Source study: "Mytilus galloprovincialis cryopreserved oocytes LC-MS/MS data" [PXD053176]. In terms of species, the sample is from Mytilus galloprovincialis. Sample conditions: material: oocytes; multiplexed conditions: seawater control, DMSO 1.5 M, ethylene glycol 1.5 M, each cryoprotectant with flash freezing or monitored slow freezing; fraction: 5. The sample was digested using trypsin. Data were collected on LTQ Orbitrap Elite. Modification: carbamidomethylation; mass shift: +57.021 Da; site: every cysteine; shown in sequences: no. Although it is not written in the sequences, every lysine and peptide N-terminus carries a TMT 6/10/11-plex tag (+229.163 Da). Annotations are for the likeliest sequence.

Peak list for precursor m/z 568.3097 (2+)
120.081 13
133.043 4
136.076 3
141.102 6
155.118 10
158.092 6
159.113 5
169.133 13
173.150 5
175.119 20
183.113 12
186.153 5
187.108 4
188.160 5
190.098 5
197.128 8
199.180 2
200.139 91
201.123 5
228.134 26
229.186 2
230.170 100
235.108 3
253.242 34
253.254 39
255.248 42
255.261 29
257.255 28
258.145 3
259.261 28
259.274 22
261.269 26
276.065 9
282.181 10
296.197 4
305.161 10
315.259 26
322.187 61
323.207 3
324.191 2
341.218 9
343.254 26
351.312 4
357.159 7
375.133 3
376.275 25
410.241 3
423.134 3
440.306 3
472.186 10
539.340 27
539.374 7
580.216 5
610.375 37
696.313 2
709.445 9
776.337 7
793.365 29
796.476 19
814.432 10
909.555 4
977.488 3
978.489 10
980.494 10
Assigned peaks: y1 +R 175.119 | y2 +F 322.187 | y5 +VCD 696.313 | y6 +P 793.365 | b1 +I 343.254 | b2 +P 440.306 | b3 +V 539.374 | b5 +CD 814.432 | y1-17 158.092 | y2-17 305.161 | y4-17 580.216 | y6-17 776.337 | a1 315.259 | internal PVC 357.159 | internal VCD 375.133 | internal CDF 423.134 | internal PVCD 472.186 | imm(F) 120.081 | imm(C(cam)) 133.043 | cleaved tag 230.170
Leading candidate: IPVCDFR
Estimated confidence: 0.98
Other contenders: none close
Mods: only the fixed ones; Elemental formula: C48[13C]4H83N12[15N]O13S; Monoisotopic mass: 1134.6059 Da; Precursor mass error: -0.9 ppm; Intensity explained: 35%; Bond coverage: 5 of 6; Protein's organism: Mytilus galloprovincialis; Neutral mass: 1134.605 Da